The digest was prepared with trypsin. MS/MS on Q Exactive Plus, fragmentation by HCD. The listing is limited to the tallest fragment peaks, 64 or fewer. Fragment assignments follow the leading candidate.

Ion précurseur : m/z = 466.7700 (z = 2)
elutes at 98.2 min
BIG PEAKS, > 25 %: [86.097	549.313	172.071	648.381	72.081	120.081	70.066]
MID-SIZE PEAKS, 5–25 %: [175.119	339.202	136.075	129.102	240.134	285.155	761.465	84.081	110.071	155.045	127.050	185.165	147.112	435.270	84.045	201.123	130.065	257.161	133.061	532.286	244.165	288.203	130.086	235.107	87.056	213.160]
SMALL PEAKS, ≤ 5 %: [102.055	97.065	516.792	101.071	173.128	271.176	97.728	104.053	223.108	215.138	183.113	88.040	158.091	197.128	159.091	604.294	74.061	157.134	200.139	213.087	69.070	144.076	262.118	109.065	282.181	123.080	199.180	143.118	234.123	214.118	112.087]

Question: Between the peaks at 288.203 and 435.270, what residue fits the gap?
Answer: The gap amounts to 147.067; the matching residue is phenylalanine (F) at residue mass 147.068.

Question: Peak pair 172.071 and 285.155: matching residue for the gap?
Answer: That is a gap of 113.084, so it matches leucine or isoleucine (L/I) (residue mass 113.084).

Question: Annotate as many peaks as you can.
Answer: 175.119 y1 +R, 288.203 y2 +L, 435.270 y3 +F, 549.313 y4 +N, 648.381 y5 +V, 761.465 y6 +L, 172.071 b2 +GN, 285.155 b3 +L, 158.091 y1-NH3, 271.176 y2-NH3, 532.286 y4-NH3, 155.045 b2-NH3, 144.076 a2, 257.161 a3, 185.165 int. LV-CO, 213.160 int. LV, 214.118 int. VN, 234.123 int. NF-CO, 262.118 int. NF, 72.081 immonium V, 86.097 immonium L/I, 87.056 immonium N, 112.087 immonium R-NH3, 120.081 immonium F

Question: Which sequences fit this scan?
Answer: GNLVNFLR (0.99)

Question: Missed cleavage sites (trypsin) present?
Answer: No, none.

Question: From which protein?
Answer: Megakaryocyte-associated tyrosine-protein kinase (Matk, P41242), residues 308 to 315 (not unique: other genes encoding it, 1).

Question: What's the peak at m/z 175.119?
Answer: m/z 175.119 represents y1, namely the last residue (R), charge 1+.

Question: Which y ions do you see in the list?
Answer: y1, y2, y3, y4, y5 and y6.